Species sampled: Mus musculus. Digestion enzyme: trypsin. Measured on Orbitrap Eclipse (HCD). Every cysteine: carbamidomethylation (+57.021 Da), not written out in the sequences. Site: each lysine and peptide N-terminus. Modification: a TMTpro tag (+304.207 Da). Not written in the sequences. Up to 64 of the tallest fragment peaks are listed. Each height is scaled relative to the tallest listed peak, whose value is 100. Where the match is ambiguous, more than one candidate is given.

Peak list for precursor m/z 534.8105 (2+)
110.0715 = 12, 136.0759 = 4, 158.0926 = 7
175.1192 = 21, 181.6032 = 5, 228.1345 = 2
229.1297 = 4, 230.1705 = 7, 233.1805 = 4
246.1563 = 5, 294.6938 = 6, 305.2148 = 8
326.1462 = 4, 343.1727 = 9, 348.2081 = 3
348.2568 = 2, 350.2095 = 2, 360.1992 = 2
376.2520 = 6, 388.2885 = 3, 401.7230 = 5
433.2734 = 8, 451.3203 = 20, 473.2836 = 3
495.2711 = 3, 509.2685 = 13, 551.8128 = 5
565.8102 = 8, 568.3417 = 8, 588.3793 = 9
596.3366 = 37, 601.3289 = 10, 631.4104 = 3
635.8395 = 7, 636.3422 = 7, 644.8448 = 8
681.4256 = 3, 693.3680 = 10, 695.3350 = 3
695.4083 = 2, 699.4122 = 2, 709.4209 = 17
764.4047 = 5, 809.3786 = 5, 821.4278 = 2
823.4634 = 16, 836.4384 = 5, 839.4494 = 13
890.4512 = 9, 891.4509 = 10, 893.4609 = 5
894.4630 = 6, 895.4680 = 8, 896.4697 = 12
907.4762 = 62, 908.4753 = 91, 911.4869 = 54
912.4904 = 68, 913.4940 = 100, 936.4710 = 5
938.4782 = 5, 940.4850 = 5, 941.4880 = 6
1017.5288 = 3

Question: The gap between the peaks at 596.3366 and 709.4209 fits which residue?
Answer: Delta = 113.0843; match: leucine or isoleucine (L/I) (residue mass 113.0841).

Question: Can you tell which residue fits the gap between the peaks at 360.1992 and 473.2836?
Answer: That is a gap of 113.0844, so it matches leucine or isoleucine (L/I) (residue mass 113.0841).

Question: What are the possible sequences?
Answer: AGYLNAR (high, 99%)

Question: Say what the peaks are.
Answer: b3 (596.3366) | y1 (175.1192) | b4 (709.4209) | b5 (823.4634) | y6 (693.3680) | y3-NH3 (343.1727) | a3 (568.3417) | b2 (433.2734) | cleaved tag (305.2148) | y5 (636.3422) | y1-NH3 (158.0926) | b1 (376.2520) | y2 (246.1563) | y2-NH3 (229.1297) | Y immonium (136.0759) | y4 (473.2836) | a4 (681.4256) | y3 (360.1992) | a1 (348.2568)

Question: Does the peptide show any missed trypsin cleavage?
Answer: No site was missed.

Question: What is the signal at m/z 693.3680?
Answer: The signal at m/z 693.3680 corresponds to y6, namely the last 6 residues (GYLNAR), charge 1+.

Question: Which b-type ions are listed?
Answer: b1, b2, b3, b4 and b5.

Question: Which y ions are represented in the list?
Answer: y1, y2, y3, y4, y5 and y6.